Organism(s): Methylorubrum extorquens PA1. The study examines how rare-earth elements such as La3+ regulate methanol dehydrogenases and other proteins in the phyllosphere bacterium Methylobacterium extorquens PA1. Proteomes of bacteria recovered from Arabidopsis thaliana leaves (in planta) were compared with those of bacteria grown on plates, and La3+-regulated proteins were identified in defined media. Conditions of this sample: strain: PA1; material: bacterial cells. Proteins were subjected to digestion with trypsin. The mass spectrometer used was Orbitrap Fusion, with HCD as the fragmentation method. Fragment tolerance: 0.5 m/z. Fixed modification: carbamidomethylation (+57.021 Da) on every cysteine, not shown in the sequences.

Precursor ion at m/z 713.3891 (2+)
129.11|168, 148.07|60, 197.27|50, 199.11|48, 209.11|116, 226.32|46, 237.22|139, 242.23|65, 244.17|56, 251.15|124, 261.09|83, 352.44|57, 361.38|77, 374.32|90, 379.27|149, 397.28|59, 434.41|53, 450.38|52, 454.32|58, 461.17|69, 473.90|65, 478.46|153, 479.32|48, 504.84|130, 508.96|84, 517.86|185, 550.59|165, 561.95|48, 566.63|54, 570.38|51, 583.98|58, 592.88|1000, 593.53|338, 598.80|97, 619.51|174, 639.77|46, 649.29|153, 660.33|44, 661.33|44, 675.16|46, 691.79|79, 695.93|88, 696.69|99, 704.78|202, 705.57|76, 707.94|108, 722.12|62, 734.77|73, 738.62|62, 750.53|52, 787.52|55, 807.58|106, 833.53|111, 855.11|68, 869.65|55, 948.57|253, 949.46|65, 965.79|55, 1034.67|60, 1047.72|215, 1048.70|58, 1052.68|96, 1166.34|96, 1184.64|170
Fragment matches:
y3+ 374.32
y6+ 619.51
y8+ 833.53
y9+ 948.57
y10+ 1047.72
y11+ 1184.64
y11++ 592.88
b2+ 242.23
b3+ 379.27
b4+ 478.46
b5+ 593.53
b7+ 807.58
b10+ 1052.68
y2-NH3+ 244.17
b3-H2O+ 361.38
b10-H2O+ 1034.67
a4+ 450.38
parent-H2O++ 704.78
b4+ 13C 479.32
y9+ 13C 949.46
y10+ 13C 1048.70
Suggested sequence: KIHVDVDASSINK
P(correct): 99%
PTMs: none | Bond coverage: 6 of 12 | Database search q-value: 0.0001 | Measured neutral mass: 1424.764 Da